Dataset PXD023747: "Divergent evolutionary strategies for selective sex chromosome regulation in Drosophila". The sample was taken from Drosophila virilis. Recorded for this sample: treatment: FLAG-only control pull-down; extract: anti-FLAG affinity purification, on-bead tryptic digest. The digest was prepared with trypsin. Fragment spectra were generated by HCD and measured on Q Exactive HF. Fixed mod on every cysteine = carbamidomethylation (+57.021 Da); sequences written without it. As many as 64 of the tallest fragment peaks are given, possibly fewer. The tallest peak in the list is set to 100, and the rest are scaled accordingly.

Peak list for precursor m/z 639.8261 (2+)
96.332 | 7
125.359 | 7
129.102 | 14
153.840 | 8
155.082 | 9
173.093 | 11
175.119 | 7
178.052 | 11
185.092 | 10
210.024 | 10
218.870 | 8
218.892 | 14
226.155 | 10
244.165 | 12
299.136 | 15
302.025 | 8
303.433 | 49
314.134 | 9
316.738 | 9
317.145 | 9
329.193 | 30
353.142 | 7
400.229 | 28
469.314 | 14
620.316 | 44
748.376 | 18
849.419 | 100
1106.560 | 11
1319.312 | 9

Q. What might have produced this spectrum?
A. ATGSITQGYAPGR
ID confidence: 99%

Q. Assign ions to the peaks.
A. 155.082 = b2-H2O+, 173.093 = b2+, 175.119 = y1+, 299.136 = b4-H2O+, 317.145 = b4+, 329.193 = y3+, 400.229 = y4+, 620.316 = y6+, 748.376 = y7+, 849.419 = y8+, 1106.560 = y11+